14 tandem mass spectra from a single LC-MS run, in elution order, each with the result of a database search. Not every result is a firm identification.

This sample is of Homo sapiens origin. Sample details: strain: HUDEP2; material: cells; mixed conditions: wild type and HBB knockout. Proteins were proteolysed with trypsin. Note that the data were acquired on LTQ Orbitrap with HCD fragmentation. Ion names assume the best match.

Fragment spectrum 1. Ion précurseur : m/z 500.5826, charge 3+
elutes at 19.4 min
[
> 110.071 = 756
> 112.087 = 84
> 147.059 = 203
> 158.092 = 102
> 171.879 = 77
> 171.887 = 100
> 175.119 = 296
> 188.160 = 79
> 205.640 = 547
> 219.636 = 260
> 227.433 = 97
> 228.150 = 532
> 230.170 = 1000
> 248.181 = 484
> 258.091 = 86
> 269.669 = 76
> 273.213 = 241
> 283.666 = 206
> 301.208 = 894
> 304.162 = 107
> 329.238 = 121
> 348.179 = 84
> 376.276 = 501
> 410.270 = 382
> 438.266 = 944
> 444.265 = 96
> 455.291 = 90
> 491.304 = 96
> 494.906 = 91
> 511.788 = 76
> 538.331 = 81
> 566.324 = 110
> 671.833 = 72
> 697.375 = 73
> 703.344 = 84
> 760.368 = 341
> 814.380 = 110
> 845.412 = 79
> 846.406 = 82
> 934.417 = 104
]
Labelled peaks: 376.276 = y1 +K[+229.1629], 491.304 = y2 +D, 703.344 = y4 +D[-18.0106]D, 760.368 = y5 +G, 934.417 = y6 +C[+71.0371], 301.208 = b1 +[+229.1629]-A, 438.266 = b2 +H, 219.636 = b2(2+), 566.324 = b3 +Q, 283.666 = b3(2+), 273.213 = a1, 410.270 = a2, 538.331 = a3, 494.906 = p-NH3(3+), 110.071 = imm. H, 230.170 = tag ion
Top candidate: [+229.1629]-AHQC[+71.0371]GD[-18.0106]DDK[+229.1629]
Confidence: very low
Not ruled out: [+229.1629]-AHQC[+71.0371]GDD[-18.0106]DK[+229.1629] (very low)

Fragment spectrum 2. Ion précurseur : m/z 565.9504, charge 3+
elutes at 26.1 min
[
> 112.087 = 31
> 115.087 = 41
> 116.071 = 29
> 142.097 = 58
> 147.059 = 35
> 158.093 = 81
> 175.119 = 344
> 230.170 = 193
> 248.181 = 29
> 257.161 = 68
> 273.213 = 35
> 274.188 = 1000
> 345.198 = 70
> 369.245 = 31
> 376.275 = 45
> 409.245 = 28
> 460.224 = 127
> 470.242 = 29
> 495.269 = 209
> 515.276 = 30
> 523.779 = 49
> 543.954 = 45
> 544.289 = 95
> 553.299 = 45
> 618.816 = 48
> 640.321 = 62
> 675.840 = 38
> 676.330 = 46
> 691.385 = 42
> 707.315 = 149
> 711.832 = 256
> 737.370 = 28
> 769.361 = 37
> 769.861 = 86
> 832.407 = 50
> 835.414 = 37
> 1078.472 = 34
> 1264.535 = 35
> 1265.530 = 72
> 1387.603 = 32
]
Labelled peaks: 175.119 = y1 +R, 274.188 = y2 +V, 707.315 = y6, 618.816 = y9(2+) +K[+229.1629]GD, 676.330 = y10(2+) +D, 345.198 = b1 +[+229.1629]-D, 460.224 = b2 +D, 409.245 = b3(2+) +K[+229.1629], 495.269 = b5(2+) +GD, 523.779 = b6(2+) +G, 711.832 = b9(2+) +SC[+71.0371]D, 158.093 = y1-NH3, 257.161 = y2-NH3, 112.087 = imm. R-NH3, 230.170 = tag ion
Top candidate: [+229.1629]-DDK[+229.1629]GDGSC[+71.0371]DVR
Confidence: fairly high
Not ruled out: none in contention

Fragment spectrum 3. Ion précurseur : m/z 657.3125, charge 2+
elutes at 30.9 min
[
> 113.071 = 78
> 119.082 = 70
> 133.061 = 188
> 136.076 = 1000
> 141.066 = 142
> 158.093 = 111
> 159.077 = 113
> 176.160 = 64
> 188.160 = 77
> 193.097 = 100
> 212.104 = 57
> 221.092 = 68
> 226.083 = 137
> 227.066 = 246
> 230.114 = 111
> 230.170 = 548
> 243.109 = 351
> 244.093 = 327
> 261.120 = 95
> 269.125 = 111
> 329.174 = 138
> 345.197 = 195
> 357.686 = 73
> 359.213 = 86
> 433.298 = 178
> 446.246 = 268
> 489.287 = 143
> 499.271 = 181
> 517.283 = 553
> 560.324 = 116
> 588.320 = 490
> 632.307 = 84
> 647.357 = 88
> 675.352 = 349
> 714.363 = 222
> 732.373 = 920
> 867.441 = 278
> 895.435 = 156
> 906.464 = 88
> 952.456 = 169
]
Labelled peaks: 133.061 = y1 +N, 261.120 = y2 +Q, 345.197 = b1 +[+229.1629]-D, 446.246 = b2 +T, 517.283 = b3 +A, 588.320 = b4 +A, 675.352 = b5 +S, 732.373 = b6 +G, 895.435 = b7 +Y, 952.456 = b8 +G, 243.109 = y2-H2O, 244.093 = y2-NH3, 499.271 = b3-H2O, 714.363 = b6-H2O, 489.287 = a3, 560.324 = a4, 647.357 = a5, 867.441 = a7, 141.066 = int(AS-H2O), 159.077 = int(AS), 193.097 = int(GY-CO), 212.104 = int(TQ-H2O), 221.092 = int(GY), 230.114 = int(TQ), 136.076 = imm. Y, 230.170 = tag ion
Top candidate: [+229.1629]-DTAASGYGTQN
Confidence: high
Not ruled out: none in contention
Modifications: a TMT 6/10/11-plex tag on the N-terminus
Elemental formula: C51[13C]4H85N14[15N]O22
Stretches of unproven order: none

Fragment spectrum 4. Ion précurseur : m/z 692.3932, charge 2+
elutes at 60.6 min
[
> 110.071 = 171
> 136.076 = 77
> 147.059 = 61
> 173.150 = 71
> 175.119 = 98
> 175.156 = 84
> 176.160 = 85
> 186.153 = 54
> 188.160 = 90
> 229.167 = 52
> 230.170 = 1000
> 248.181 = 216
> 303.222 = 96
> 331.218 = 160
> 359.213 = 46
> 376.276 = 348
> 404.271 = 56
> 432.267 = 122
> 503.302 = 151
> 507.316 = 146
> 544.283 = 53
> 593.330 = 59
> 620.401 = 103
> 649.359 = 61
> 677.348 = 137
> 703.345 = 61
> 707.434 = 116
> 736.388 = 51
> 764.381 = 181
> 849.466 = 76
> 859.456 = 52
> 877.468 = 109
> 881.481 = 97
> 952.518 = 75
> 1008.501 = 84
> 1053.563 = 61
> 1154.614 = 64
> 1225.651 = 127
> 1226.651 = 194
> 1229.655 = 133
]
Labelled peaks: 376.276 = y1 +K[+229.1629], 507.316 = y2 +M, 620.401 = y3 +L, 707.434 = y4 +S, 881.481 = y5 +C[+71.0371], 952.518 = y6 +A, 1053.563 = y7 +T, 331.218 = b1 +[+229.1629]-T, 432.267 = b2 +T, 503.302 = b3 +A, 677.348 = b4 +C[+71.0371], 764.381 = b5 +S, 877.468 = b6 +L, 1008.501 = b7 +M, 859.456 = b6-H2O, 303.222 = a1, 404.271 = a2, 736.388 = a5, 849.466 = a6, 230.170 = tag ion
Top candidate: [+229.1629]-TTAC[+71.0371]SLMK[+229.1629]
Confidence: fairly high
Not ruled out: none in contention

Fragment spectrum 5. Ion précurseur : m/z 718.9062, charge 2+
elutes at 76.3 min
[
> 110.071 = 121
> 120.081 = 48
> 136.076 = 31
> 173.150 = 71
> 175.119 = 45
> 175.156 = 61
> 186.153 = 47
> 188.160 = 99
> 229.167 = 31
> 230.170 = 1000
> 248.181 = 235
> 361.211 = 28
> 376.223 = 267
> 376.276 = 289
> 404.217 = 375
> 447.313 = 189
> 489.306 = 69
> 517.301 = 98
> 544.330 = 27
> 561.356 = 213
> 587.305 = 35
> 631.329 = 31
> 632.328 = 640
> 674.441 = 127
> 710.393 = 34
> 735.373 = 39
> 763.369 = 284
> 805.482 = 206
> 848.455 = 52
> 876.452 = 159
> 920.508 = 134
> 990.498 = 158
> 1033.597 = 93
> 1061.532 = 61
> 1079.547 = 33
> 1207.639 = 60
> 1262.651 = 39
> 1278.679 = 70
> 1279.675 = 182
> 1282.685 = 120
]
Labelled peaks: 376.276 = y1 +K[+229.1629], 447.313 = y2 +A, 561.356 = y3 +N, 674.441 = y4 +L, 805.482 = y5 +M, 920.508 = y6 +D, 1033.597 = y7 +I, 404.217 = b1 +[+229.1629]-C[+71.0371], 517.301 = b2 +I, 632.328 = b3 +D, 763.369 = b4 +M, 876.452 = b5 +L, 990.498 = b6 +N, 1061.532 = b7 +A, 544.330 = y3-NH3, 376.223 = a1, 489.306 = a2, 735.373 = a4, 848.455 = a5, 710.393 = p-NH3(2+), 230.170 = tag ion
Top candidate: [+229.1629]-C[+71.0371]IDMLNAK[+229.1629]
Confidence: fairly high
Not ruled out: none in contention

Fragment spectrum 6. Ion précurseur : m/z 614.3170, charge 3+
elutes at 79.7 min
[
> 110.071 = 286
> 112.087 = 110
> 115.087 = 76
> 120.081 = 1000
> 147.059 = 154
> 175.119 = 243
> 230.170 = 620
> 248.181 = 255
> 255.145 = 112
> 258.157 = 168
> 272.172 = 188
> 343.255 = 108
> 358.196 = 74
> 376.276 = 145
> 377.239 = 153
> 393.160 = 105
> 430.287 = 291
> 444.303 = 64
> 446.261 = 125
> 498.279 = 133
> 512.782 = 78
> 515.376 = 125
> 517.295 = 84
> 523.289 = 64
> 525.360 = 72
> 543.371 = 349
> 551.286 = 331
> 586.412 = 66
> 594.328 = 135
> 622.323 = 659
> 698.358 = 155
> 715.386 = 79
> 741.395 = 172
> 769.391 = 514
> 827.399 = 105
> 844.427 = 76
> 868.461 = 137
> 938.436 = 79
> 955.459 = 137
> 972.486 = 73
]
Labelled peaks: 175.119 = y1 +R, 272.172 = y2 +P, 258.157 = y4(2+) +SR, 715.386 = y6 +AE, 358.196 = y6(2+), 844.427 = y7 +E, 972.486 = y8 +Q, 377.239 = b1 +[+229.1629]-F, 551.286 = b2 +C[+71.0371], 622.323 = b3 +A, 769.391 = b4 +F, 868.461 = b5 +V, 255.145 = y2-NH3, 498.279 = y4-NH3, 698.358 = y6-NH3, 827.399 = y7-NH3, 955.459 = y8-NH3, 523.289 = a2, 594.328 = a3, 741.395 = a4, 393.160 = int(C[+71.0371]AF), 112.087 = imm. R-NH3, 120.081 = imm. F, 230.170 = tag ion
Top candidate: [+229.1629]-FC[+71.0371]AFVQEAESRPR with an M+1 precursor
Confidence: fairly high
Not ruled out: none in contention

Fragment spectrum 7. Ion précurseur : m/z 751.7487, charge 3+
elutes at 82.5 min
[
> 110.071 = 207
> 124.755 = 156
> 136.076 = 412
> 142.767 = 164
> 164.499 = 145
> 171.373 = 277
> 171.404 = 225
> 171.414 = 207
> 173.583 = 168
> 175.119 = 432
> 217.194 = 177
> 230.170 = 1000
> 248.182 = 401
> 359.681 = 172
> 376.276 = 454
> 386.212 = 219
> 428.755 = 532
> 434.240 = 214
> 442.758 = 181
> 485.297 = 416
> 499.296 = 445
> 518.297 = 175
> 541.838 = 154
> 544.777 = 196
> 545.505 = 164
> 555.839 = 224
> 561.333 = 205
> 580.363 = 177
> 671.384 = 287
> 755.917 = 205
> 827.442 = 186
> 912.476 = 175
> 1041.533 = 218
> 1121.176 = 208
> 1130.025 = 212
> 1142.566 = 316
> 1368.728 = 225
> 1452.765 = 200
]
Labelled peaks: 175.119 = y1 +R, 561.333 = y5, 912.476 = y8 +STY, 1041.533 = y9 +E, 1142.566 = y10 +T, 1368.728 = y12 +LI, 386.212 = b4(2+), 442.758 = b5(2+) +L, 499.296 = b6(2+) +L, 555.839 = b7(2+) +I, 434.240 = b5-NH3(2+), 755.917 = b11-H2O(2+), 136.076 = imm. Y, 230.170 = tag ion
Top candidate: [+229.1629]-C[+71.0371]RPNLLITESTYATTIR with an M+1 precursor
Confidence: fairly high
Not ruled out: none in contention

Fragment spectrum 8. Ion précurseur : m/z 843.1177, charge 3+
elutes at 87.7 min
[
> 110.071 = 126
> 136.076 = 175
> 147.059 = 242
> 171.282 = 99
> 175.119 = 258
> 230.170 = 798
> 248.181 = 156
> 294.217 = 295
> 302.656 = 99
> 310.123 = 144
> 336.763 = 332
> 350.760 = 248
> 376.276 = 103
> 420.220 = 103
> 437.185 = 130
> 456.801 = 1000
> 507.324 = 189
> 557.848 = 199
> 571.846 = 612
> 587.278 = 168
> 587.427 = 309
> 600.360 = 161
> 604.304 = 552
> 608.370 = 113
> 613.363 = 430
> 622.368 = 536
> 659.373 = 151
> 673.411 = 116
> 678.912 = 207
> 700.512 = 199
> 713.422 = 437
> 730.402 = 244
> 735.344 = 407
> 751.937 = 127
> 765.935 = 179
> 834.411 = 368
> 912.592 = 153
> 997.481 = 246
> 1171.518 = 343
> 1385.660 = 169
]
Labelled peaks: 175.119 = y1 +R, 420.220 = y4 +SSA, 604.304 = y6 +PS, 302.656 = y6(2+), 735.344 = y7 +M, 834.411 = y8 +V, 997.481 = y9 +Y, 1171.518 = y10 +C[+71.0371], 1385.660 = y12 +TL, 587.427 = b1 +[+229.1629]-K[+229.1629], 294.217 = b1(2+), 700.512 = b2 +I, 350.760 = b2(2+), 912.592 = b4 +PD, 456.801 = b4(2+), 507.324 = b5(2+) +T, 571.846 = b6(2+) +E, 622.368 = b7(2+) +T, 678.912 = b8(2+) +L, 765.935 = b9(2+) +C[+71.0371], 587.278 = y6-NH3, 613.363 = b7-H2O(2+), 437.185 = int(C[+71.0371]YV), 136.076 = imm. Y, 230.170 = tag ion
Top candidate: [+229.1629]-K[+229.1629]IPDTETLC[+71.0371]YVMPSSSAR
Confidence: fairly high
Not ruled out: none in contention

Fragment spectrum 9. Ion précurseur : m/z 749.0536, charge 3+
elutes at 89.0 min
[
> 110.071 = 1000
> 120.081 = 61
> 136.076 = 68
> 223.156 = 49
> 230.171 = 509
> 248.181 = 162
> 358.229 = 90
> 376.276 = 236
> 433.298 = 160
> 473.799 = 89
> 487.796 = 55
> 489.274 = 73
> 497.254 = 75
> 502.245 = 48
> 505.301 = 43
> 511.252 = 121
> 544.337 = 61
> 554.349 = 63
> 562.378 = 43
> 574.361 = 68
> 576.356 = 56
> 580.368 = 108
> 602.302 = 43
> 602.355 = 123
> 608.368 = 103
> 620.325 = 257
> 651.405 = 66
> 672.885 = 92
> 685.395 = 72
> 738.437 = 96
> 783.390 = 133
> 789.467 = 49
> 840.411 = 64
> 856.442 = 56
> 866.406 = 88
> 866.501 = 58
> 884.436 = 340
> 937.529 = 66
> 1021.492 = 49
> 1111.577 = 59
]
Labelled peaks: 376.276 = y1 +K[+229.1629], 433.298 = y2 +G, 580.368 = y3 +F, 651.405 = y4 +A, 738.437 = y5 +S, 866.501 = y7 +GA, 937.529 = y8 +A, 1111.577 = y9 +C[+71.0371], 358.229 = b1 +[+229.1629]-Q, 505.301 = b2 +F, 620.325 = b3 +N[+0.9840], 783.390 = b4 +Y, 884.436 = b5 +T, 1021.492 = b6 +H, 511.252 = b6(2+), 502.245 = b6-H2O(2+), 856.442 = a5, 110.071 = imm. H, 120.081 = imm. F, 136.076 = imm. Y, 230.171 = tag ion
Top candidate: [+229.1629]-QFN[+0.9840]YTHIC[+71.0371]AGASAFGK[+229.1629]
Confidence: fairly high
Not ruled out: none in contention

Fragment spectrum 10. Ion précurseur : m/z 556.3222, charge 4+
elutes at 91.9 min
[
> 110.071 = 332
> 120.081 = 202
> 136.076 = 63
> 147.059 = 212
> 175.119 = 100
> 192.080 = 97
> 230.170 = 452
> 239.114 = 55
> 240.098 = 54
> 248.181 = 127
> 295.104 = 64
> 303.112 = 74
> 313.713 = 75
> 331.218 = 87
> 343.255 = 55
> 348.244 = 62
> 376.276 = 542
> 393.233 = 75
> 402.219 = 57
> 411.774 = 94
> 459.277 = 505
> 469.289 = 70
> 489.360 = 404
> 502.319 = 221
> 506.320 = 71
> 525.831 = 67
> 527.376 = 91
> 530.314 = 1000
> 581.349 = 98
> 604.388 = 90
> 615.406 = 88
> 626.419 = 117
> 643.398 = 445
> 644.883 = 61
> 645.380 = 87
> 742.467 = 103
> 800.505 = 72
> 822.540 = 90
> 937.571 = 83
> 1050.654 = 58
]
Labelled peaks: 376.276 = y1 +K[+229.1629], 489.360 = y2 +L, 626.419 = y3 +H, 313.713 = y3(2+), 822.540 = y5 +LT[-18.0106], 411.774 = y5(2+), 937.571 = y6 +D, 469.289 = y6(2+), 1050.654 = y7 +L, 525.831 = y7(2+), 331.218 = b1 +[+229.1629]-T, 459.277 = b2 +Q, 530.314 = b3 +A, 643.398 = b4 +I, 742.467 = b5 +V, 581.349 = y8-NH3(2+), 644.883 = y9-H2O(2+), 645.380 = y9-NH3(2+), 502.319 = a3, 615.406 = a4, 303.112 = int(C[+71.0371]Q), 110.071 = imm. H, 230.170 = tag ion
Top candidate: [+229.1629]-TQAIVC[+71.0371]QQLDLT[-18.0106]HLK[+229.1629]
Confidence: low
Not ruled out: none in contention

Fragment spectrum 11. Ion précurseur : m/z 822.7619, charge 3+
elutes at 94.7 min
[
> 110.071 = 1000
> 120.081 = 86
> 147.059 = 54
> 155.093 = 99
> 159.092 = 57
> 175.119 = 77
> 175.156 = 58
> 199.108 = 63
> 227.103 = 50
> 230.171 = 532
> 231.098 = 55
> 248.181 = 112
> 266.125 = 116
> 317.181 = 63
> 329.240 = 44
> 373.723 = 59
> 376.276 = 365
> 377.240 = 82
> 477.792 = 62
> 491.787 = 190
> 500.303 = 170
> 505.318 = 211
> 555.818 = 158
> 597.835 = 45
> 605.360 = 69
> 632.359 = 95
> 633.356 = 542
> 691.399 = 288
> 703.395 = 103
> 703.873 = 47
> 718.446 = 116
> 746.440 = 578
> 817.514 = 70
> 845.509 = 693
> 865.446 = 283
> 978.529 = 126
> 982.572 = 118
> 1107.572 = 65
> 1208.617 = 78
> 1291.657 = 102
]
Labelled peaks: 376.276 = y1 +K[+229.1629], 505.318 = y2 +E, 691.399 = y3 +W, 865.446 = y4 +C[+71.0371], 978.529 = y5 +L, 1107.572 = y6 +E, 1208.617 = y7 +T, 377.240 = b1 +[+229.1629]-F, 633.356 = b3 +QQ, 746.440 = b4 +L, 845.509 = b5 +V, 982.572 = b6 +H, 491.787 = b6(2+), 555.818 = b7(2+) +Q, 1291.657 = y8-CH4SO, 605.360 = a3, 718.446 = a4, 817.514 = a5, 231.098 = int(TE), 266.125 = int(HQ), 110.071 = imm. H, 120.081 = imm. F, 159.092 = imm. W, 230.171 = tag ion
Top candidate: [+229.1629]-FQQLVHQM[+15.9949]TELC[+71.0371]WEK[+229.1629] with an M+1 precursor
Confidence: fairly high
Not ruled out: none in contention

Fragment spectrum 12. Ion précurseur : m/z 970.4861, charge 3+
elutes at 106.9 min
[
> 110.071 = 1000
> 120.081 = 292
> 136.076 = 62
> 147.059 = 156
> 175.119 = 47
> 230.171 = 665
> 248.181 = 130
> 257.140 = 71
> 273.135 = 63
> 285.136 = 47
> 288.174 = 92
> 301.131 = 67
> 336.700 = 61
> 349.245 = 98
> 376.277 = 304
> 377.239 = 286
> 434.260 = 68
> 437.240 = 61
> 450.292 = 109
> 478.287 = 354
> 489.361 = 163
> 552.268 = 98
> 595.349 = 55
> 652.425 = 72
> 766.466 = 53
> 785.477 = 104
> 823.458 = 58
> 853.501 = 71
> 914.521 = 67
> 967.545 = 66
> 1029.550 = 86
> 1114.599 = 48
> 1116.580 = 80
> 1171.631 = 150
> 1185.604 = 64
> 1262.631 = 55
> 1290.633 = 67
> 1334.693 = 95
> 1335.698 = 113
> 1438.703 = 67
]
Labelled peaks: 376.277 = y1 +K[+229.1629], 489.361 = y2 +L, 652.425 = y3 +Y, 766.466 = y4 +N, 853.501 = y5 +S, 967.545 = y6 +N, 1171.631 = y8 +GF, 1334.693 = y9 +Y, 377.239 = b1 +[+229.1629]-F, 478.287 = b2 +T, 785.477 = b5 +PPL, 914.521 = b6 +E, 1029.550 = b7 +D, 1116.580 = b8 +S, 1290.633 = b9 +C[+71.0371], 349.245 = a1, 450.292 = a2, 1262.631 = a9, 257.140 = int(FH-CO), 273.135 = int(HY-CO), 285.136 = int(FH), 301.131 = int(HY), 437.240 = int(PPLE), 552.268 = int(PPLED), 110.071 = imm. H, 120.081 = imm. F, 136.076 = imm. Y, 230.171 = tag ion, 1335.698 = y9 13C
Top candidate: [+229.1629]-FTPPLEDSC[+71.0371]FHYGFNSNYLK[+229.1629] with an M+1 precursor
Confidence: fairly high
Not ruled out: none in contention

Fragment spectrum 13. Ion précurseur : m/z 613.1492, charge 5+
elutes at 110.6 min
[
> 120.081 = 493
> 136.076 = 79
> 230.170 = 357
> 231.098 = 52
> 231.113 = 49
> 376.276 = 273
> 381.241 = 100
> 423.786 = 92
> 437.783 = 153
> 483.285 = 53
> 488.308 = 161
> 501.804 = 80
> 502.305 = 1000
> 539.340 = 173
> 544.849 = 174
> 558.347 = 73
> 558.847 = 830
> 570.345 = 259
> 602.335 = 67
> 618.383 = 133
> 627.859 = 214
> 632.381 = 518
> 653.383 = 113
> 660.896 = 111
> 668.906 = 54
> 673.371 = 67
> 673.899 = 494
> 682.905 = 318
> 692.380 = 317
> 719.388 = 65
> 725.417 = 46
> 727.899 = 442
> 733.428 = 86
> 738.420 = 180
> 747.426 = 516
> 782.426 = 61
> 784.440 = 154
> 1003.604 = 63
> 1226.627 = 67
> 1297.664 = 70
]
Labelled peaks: 376.276 = y1 +K[+229.1629], 539.340 = y2 +Y, 653.383 = y3 +N, 782.426 = y4 +E, 570.345 = y5(2+) +K[+229.1629], 627.859 = y6(2+) +D, 692.380 = y7(2+) +E, 727.899 = y8(2+) +A, 784.440 = y9(2+) +L, 381.241 = b2(2+) +[+229.1629]-K[+229.1629]C[+71.0371], 437.783 = b3(2+) +L, 1003.604 = b4 +E, 502.305 = b4(2+), 558.847 = b5(2+) +L, 632.381 = b6(2+) +F, 682.905 = b7(2+) +T, 747.426 = b8(2+) +E, 719.388 = y8-NH3(2+), 673.899 = b7-H2O(2+), 738.420 = b8-H2O(2+), 231.098 = int(TE), 602.335 = int(EDK[+229.1629]), 673.371 = int(AEDK[+229.1629]), 120.081 = imm. F, 136.076 = imm. Y, 230.170 = tag ion
Top candidate: [+229.1629]-K[+229.1629]C[+71.0371]LELFTELAEDK[+229.1629]ENYK[+229.1629] with an M+1 precursor
Confidence: fairly high
Not ruled out: none in contention

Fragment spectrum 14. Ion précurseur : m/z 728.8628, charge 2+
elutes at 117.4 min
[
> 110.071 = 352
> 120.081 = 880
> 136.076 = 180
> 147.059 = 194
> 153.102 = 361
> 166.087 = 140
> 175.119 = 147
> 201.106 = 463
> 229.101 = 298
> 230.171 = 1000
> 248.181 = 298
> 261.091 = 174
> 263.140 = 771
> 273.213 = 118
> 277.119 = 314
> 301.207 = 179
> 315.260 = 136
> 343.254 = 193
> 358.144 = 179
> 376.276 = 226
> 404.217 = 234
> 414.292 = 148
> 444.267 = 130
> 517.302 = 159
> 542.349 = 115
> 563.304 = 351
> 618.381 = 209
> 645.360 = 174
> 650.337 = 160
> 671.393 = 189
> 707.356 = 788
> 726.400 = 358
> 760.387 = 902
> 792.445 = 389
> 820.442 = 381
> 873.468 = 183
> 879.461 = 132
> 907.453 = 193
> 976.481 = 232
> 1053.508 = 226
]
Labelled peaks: 166.087 = y1 +F, 263.140 = y2 +P, 1053.508 = y8, 404.217 = b1 +[+229.1629]-C[+71.0371], 517.302 = b2 +L, 645.360 = b3 +Q, 760.387 = b4 +D, 907.453 = b5 +F, 879.461 = a5, 120.081 = imm. F, 230.171 = tag ion
Top candidate: [+229.1629]-C[+71.0371]LQDFC[+71.0371]LPF
Confidence: fairly high
Not ruled out: none in contention